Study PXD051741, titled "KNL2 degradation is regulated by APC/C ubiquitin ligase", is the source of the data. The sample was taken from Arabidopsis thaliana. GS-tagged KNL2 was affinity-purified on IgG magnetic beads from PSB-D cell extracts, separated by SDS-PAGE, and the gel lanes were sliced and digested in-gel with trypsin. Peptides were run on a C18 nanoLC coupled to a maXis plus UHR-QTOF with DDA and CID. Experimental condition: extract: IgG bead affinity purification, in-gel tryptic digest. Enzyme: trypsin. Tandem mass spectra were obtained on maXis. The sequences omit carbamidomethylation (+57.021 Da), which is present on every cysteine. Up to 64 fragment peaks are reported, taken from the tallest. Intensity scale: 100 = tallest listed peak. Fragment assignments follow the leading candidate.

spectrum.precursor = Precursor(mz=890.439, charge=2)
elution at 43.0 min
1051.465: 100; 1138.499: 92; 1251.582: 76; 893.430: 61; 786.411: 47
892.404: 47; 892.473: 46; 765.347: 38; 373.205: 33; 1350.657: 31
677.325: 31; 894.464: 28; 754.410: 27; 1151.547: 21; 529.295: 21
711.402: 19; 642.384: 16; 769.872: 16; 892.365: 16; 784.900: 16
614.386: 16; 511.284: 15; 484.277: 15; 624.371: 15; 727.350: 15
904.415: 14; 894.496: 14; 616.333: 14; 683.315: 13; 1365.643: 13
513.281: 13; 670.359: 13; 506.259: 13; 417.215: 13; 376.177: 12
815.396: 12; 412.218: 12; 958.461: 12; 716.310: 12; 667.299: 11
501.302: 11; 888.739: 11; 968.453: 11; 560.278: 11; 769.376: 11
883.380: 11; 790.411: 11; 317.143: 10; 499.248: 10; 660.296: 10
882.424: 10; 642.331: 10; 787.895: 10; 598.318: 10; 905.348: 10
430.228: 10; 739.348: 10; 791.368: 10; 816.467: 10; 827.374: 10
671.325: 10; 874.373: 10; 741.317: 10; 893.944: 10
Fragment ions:
- y_5, 667.299
- y_9, 1051.465
- y_10, 1138.499
- y_11, 1251.582
- y_12, 1350.657
- b_5, 430.228
- b_6, 529.295
- b_7, 642.384
- b_5-H2O, 412.218
- b_6-H2O, 511.284
- b_7-H2O, 624.371
- b_8-H2O, 711.402
- a_6, 501.302
- a_7, 614.386
- internal TSGA, 317.143
ID: LTSGAVLSPSEASEEFR (0.90)
PTMs: none | Formula: C76H122N20O29 | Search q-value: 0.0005 | Order not fixed by the main ion series: L1-A5, P9-A12, S13-R17